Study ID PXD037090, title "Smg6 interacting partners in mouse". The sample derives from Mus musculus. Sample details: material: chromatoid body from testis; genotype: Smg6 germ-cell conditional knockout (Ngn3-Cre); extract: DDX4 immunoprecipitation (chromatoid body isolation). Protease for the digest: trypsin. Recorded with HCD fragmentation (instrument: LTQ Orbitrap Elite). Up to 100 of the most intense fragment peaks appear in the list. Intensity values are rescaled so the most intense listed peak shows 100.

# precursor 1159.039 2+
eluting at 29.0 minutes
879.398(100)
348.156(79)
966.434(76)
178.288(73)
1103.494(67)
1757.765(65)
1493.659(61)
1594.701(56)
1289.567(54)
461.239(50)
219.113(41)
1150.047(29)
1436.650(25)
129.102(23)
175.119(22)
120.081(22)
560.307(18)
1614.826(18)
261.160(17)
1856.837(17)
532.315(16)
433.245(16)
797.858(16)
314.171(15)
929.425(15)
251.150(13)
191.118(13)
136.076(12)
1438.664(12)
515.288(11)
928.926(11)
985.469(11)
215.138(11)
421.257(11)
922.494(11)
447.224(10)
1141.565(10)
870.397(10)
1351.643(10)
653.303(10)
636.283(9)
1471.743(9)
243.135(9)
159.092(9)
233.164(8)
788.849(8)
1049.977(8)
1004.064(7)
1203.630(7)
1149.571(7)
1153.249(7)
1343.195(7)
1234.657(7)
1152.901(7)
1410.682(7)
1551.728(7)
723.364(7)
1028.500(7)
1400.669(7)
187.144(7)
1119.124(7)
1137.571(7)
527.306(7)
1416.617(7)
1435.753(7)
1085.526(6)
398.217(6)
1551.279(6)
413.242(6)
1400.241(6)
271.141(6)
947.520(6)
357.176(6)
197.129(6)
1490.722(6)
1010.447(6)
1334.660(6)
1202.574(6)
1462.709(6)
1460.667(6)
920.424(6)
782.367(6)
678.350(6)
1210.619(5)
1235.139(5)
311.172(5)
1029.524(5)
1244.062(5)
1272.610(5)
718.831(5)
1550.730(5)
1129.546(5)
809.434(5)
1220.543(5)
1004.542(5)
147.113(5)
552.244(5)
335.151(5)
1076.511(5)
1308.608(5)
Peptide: FAELVYTGFWHSPECEFVR
Confidence: 99%
Matched intensity: 69%
Cleavages seen: 15 of 18
Source protein: Argininosuccinate synthase (Ass1, P16460)
Protein's organism: Mus musculus
Order not shown by the fragments: P13-E14, C15-E16, F17-V18
Fragment assignments: 120.081 -> immonium F; 136.076 -> immonium Y; 159.092 -> immonium W; 175.119 -> y1+; 191.118 -> a2+; 215.138 -> int. EL-CO; 219.113 -> b2+; 243.135 -> int. EL; 314.171 -> int. AEL; 348.156 -> b3+; 413.242 -> int. AELV; 421.257 -> y3+; 433.245 -> a4+; 461.239 -> b4+; 532.315 -> a5+; 552.244 -> y9++; 560.307 -> b5+; 636.283 -> y5-NH3+; 653.303 -> y5+; 718.831 -> y11++; 723.364 -> b6+; 788.849 -> y13-H2O++; 797.858 -> y13++; 870.397 -> y14-H2O++; 879.398 -> y7+; 920.424 -> y15-NH3++; 928.926 -> y15++; 929.425 -> y15++ M+1; 966.434 -> y8+; 985.469 -> y16++; 1028.500 -> b9+; 1049.977 -> y17++; 1076.511 -> y18-H2O++; 1085.526 -> y18++; 1103.494 -> y9+; 1150.047 -> prec-H2O++; 1289.567 -> y10+; 1351.643 -> b11+; 1410.682 -> a12+; 1436.650 -> y11+; 1438.664 -> b12+; 1493.659 -> y12+; 1594.701 -> y13+; 1757.765 -> y14+; 1856.837 -> y15+